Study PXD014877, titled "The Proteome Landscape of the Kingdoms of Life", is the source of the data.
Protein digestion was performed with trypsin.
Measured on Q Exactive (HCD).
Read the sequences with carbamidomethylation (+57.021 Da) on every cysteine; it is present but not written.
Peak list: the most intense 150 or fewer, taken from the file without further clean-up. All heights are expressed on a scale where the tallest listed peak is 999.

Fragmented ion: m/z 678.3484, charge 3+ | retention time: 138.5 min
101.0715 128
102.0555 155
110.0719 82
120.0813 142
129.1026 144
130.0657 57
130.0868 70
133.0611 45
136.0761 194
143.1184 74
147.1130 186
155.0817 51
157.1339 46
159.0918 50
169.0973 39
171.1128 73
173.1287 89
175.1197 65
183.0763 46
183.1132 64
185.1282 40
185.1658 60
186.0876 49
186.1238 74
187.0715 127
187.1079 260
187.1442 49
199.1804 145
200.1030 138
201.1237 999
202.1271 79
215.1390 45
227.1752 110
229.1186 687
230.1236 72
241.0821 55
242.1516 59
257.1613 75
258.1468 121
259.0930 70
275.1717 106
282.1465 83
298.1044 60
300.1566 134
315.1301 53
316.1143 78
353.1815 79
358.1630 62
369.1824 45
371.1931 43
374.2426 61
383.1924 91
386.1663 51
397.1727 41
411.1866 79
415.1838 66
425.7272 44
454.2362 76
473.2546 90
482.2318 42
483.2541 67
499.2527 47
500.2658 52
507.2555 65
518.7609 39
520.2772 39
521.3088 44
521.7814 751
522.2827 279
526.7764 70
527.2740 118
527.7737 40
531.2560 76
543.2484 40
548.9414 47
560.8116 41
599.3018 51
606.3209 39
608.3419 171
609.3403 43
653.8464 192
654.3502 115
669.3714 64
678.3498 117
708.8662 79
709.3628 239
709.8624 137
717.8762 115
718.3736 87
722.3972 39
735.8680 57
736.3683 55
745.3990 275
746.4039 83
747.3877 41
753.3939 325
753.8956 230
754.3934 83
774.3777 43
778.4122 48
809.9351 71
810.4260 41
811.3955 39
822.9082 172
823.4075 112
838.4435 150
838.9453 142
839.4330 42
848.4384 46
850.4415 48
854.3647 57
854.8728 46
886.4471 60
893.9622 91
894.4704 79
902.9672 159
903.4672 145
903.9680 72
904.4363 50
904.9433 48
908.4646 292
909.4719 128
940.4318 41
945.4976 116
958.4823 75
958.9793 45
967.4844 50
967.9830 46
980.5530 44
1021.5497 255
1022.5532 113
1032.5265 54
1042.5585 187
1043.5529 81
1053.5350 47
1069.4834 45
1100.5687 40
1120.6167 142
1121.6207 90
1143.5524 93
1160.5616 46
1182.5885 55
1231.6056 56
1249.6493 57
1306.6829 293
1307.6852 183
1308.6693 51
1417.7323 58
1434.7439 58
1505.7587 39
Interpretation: VEEGLAQGEVLYHSFVQK (high, 99%)
Modifications: none; Calculated mass: 2032.0266 Da; Precursor mass error: -1.6 ppm; Bonds covered: 17 of 17; Taxon: Gallus gallus
Peak identities: y1 147.1130, y2 275.1717, y3 374.2426, y4 521.3088, y5 608.3419, y6 745.3990, y7 908.4646, y8 1021.5497, y9 1120.6167, y9^2 560.8116, y10 1249.6493, y11 1306.6829, y11^2 653.8464, y12 1434.7439, y12^2 717.8762, y13^2 753.3939, y14^2 809.9351, y15^2 838.4435, y16^2 902.9672, y17^2 967.4844, b2 229.1186, b3 358.1630, b4 415.1838, b6 599.3018, y1-H2O 129.1026, y1-NH3 130.0868, y2-H2O 257.1613, y2-NH3 258.1468, y12-H2O^2 708.8662, y16-H2O^2 893.9622, y17-H2O^2 958.4823, b4-H2O 397.1727, a2 201.1237, parent^3 678.3498, GL-CO internal 143.1184, LA-CO internal 157.1339, GL internal 171.1128, LA internal 185.1282, QG internal 186.0876, EG internal 187.0715, AQ internal 200.1030, EE-H2O internal 241.0821, GLA internal 242.1516, EE internal 259.0930, EGL-H2O internal 282.1465, EEG-H2O internal 298.1044, EGL internal 300.1566, QGE internal 315.1301, EEG internal 316.1143, EGLA internal 371.1931, AQGE internal 386.1663, imm Q 101.0715, imm E 102.0555, imm H 110.0719, imm F 120.0813, imm Y 136.0761, a2 13C 202.1271, b2 13C 230.1236, y5 13C 609.3403, y11^2 13C 654.3502, y12^2 13C 718.3736, y6 13C 746.4039, y13^2 13C 753.8956, y13^2 13C2 754.3934, y15^2 13C 838.9453, y16-H2O^2 13C 894.4704, y16^2 13C 903.4672, y16^2 13C2 903.9680, y7 13C 909.4719, y17-H2O^2 13C 958.9793, y17^2 13C 967.9830, y8 13C 1022.5532, y9 13C 1121.6207, y11 13C 1307.6852